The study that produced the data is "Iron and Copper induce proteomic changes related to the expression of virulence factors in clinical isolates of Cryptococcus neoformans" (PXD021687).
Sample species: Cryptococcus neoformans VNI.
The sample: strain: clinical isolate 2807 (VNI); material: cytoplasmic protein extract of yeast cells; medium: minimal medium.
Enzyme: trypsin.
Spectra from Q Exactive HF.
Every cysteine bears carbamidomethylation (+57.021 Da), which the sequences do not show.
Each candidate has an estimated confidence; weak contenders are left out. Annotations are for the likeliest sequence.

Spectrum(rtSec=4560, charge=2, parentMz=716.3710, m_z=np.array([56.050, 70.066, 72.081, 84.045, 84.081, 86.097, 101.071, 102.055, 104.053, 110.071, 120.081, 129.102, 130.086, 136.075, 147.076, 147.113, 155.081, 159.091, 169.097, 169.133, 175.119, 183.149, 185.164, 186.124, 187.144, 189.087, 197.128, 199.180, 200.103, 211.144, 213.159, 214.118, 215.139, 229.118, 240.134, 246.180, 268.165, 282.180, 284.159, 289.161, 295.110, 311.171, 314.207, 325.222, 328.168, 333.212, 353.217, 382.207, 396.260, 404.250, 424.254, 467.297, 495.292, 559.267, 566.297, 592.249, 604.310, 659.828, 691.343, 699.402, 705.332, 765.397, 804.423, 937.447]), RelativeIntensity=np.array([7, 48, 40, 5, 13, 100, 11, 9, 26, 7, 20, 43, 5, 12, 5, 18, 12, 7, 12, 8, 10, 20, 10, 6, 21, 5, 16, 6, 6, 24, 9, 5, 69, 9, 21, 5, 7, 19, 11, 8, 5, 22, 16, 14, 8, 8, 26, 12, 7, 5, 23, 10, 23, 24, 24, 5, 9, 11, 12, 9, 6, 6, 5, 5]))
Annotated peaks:
- y1 +K, 147.113
- y2 +V, 246.180
- y3 +S, 333.212
- y4 +A, 404.250
- y7 +MVM, 765.397
- y9 +GD, 937.447
- y14++, 659.828
- b2 +LP, 211.144
- b3 +A, 282.180
- b4 +A, 353.217
- b5 +A, 424.254
- b6 +A, 495.292
- y1-H2O, 129.102
- y1-NH3, 130.086
- a2, 183.149
- a4, 325.222
- a5, 396.260
- a6, 467.297
- internal PA, 169.097
- internal AAG, 200.103
- internal AAA, 214.118
- internal PAA, 240.134
- internal PAAA, 311.171
- internal PAAAA, 382.207
- immonium P, 70.066
- immonium V, 72.081
- immonium K-NH3, 84.081
- immonium L/I, 86.097
- immonium M, 104.053
Peptide: LPAAAAGDMVMASVK, high, 99%
Monoisotopic mass: 1430.7262 Da
Explained intensity: 58%
Bond coverage: 11 of 14
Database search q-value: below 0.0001
Precursor neutral mass: 1430.727 Da
Stretches of unproven order: G7-D8, M9-M11